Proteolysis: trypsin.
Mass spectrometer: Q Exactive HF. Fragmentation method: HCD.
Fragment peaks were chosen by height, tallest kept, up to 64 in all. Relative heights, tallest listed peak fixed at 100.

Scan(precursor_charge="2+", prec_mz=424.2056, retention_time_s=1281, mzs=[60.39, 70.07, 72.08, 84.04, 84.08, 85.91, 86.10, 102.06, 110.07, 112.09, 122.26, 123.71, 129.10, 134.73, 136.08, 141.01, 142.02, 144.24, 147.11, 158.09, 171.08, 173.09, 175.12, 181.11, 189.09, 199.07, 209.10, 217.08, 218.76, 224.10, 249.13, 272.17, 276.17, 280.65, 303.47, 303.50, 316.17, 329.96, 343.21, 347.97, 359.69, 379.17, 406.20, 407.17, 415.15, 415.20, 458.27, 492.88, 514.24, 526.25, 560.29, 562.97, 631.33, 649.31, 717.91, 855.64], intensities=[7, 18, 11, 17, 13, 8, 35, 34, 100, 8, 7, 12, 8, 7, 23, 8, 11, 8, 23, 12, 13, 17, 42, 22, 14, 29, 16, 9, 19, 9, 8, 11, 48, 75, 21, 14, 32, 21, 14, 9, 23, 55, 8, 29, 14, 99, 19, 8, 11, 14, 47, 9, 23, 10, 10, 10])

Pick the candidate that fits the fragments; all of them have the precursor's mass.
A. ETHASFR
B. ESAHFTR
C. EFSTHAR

Candidate B.

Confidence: fairly high
Matched peaks:
- 84.04: immonium E-H2O
- 102.06: a(1)
- 110.07: immonium H
- 112.09: immonium R-NH3
- 158.09: y(1)-NH3
- 175.12: y(1)
- 181.11: AH-CO internal
- 189.09: a(2)
- 199.07: b(2)-H2O
- 209.10: AH internal
- 217.08: b(2)
- 276.17: y(2)
- 280.65: y(4)^2+
- 316.17: y(5)^2+
- 359.69: y(6)^2+
- 406.20: y(3)-NH3
- 407.17: b(4)-H2O
- 415.20: parent-H2O^2+
- 560.29: y(4)
- 631.33: y(5)